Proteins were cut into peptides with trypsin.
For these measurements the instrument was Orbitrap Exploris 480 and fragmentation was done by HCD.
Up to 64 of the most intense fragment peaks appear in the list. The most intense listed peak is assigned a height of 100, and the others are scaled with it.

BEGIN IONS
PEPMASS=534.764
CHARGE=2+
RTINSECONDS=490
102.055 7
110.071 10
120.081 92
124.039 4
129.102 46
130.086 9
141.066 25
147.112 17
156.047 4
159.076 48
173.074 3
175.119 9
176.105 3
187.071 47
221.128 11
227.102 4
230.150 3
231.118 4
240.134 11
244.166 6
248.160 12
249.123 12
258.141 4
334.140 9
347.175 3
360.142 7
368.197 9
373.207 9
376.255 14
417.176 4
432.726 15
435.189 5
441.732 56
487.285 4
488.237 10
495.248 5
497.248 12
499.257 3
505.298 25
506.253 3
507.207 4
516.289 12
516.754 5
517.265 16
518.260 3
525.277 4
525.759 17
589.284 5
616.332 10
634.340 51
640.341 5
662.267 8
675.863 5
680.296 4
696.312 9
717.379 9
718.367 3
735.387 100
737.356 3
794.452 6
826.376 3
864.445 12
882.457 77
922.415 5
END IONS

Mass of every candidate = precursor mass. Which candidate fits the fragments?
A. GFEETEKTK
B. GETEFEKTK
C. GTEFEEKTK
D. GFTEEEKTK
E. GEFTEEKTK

E, i.e. GEFTEEKTK.

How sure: 99%
Annotated peaks:
y6	735.387
imm F	120.081
y7	882.457
y7++	441.732
y5	634.340
a2	159.076
b2	187.071
y1-H2O	129.102
y4	505.298
y1	147.112
precursor-H2O++	525.759
y7-H2O++	432.726
y3	376.255
y7-H2O	864.445
y8-H2O++	497.248
int. FT	249.123
y2	248.160
int. FT-CO	221.128
int. TEEK	488.237
y5-H2O	616.332
y6++	368.197
b3	334.140
y6-H2O	717.379
y1-NH3	130.086
imm E	102.055
int. TEE	360.142
b8	922.415
b4	435.189
int. EFTE	507.207
y4-H2O	487.285
b4-H2O	417.176
y2-H2O	230.150
y6-NH3	718.367
y8++	506.253